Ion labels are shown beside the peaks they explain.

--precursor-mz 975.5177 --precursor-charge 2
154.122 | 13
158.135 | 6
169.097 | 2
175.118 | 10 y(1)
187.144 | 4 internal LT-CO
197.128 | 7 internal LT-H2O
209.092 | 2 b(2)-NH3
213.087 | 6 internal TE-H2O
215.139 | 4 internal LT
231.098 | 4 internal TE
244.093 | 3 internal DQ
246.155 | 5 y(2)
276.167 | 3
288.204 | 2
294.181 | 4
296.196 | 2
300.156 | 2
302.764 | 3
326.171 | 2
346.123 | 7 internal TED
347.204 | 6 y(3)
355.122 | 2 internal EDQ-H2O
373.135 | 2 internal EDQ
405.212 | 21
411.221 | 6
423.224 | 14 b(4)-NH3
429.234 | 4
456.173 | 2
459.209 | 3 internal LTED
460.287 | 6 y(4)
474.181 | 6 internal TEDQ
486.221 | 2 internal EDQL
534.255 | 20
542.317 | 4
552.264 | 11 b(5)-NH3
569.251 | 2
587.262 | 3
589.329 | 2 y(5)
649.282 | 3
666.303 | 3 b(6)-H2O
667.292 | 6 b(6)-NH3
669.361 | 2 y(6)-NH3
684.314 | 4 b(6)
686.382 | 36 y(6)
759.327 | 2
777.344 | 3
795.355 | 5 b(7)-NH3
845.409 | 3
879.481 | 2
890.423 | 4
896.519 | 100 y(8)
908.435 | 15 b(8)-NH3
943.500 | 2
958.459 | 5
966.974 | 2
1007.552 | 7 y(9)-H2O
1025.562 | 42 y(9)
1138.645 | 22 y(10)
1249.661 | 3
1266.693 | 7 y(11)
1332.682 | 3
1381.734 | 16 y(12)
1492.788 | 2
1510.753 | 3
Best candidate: QPLTEDQLEPLPELTAR - confident
Modifications: none | Formula: C85H140N22O30 | Calculated monoisotopic mass: 1949.0106 Da | Precursor error: +5.3 ppm | Backbone bonds with an ion: 11 of 16 | Protein: RING-type E3 ubiquitin transferase (CHLRE_09g398350v5, A0A2K3DD15) | Protein positions: 1022-1038 | Protein's organism: Chlamydomonas reinhardtii

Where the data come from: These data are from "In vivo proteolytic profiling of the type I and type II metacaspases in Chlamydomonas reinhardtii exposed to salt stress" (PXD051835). The sample comes from Chlamydomonas reinhardtii. Sample details: material: cells; extract: N-terminal peptides enriched by strong cation exchange; mix: wild type (light label) and metacaspase mutant (heavy label). Digestion: trypsin. Acquisition: HCD on Q Exactive HF.